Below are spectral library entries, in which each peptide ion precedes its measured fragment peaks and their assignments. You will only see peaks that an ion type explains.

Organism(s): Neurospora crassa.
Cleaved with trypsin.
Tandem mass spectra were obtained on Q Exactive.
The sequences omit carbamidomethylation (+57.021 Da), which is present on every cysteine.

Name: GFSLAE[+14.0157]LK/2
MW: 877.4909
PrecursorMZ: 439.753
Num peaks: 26
120.081 100 F immonium
129.102 20 y1-H2O
130.086 8 y1-NH3
147.113 16 y1
173.128 13 int. SL-CO
177.102 74 a2
183.112 3 int. SL-H2O
185.128 1 int. LA
187.086 10 b2-H2O
187.107 4 int. AE[+14.0157]-CO
201.123 11 int. SL
205.097 14 b2
215.102 11 int. AE[+14.0157]
242.186 3 y2-H2O
254.149 2 int. SLA-H2O
260.196 16 y2
272.160 18 int. SLA
274.118 4 b3-H2O
292.130 3 b3
328.186 8 int. LAE[+14.0157]
385.244 7 y3-H2O
403.253 6 y3
415.218 9 int. SLAE[+14.0157]
474.291 20 y4
587.376 5 y5
674.408 16 y6
Conf.: 0.90

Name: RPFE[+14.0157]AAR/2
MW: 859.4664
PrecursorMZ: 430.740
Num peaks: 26
112.087 19 R-NH3 immonium
120.081 16 F immonium
157.108 18 y1-H2O
158.092 30 y1-NH3
175.119 100 y1
229.130 15 y2-NH3
237.135 8 b2-NH3
246.156 8 y2
304.161 5 y5^2+
352.689 5 y6^2+
388.188 7 int. PFE[+14.0157]
401.223 9 b3
421.737 7 prec-H2O^2+
422.227 32 prec-NH3^2+
459.226 4 int. PFE[+14.0157]A
460.250 11 y4
516.291 4 a4
527.265 4 b4-NH3
544.286 9 b4
587.329 7 a5
598.304 4 b5-NH3
607.318 14 y5
615.323 11 b5
658.364 13 a6
686.366 10 b6
704.372 38 y6
Conf.: 0.90